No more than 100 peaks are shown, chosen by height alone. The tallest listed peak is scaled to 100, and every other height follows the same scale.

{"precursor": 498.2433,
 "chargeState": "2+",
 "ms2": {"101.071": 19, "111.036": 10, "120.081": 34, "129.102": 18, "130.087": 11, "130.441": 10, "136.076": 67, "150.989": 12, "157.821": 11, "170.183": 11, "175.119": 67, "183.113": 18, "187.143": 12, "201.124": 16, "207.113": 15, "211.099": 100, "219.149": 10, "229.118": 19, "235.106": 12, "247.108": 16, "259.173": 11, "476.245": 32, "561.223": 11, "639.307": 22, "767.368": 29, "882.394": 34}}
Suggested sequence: IDQYSVDR 99%
Mods: none
Monoisotopic mass: 994.4720 Da
Precursor error: +0.1 ppm
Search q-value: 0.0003
Source protein: GTP 3',8-cyclase (moaA, P39757)
Protein's organism: Bacillus subtilis
Assignments:
- 136.08: immonium Y
- 175.12: y1
- 882.39: y7
- 476.25: y4
- 767.37: y6
- 639.31: y5
- 101.07: immonium Q
- 229.12: b2
- 201.12: a2

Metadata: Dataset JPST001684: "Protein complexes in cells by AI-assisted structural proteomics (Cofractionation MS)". Source organism: Bacillus subtilis subsp. subtilis str. 168. Conditions of this sample: strain: 168. The protease used was trypsin. Data acquired on Q Exactive.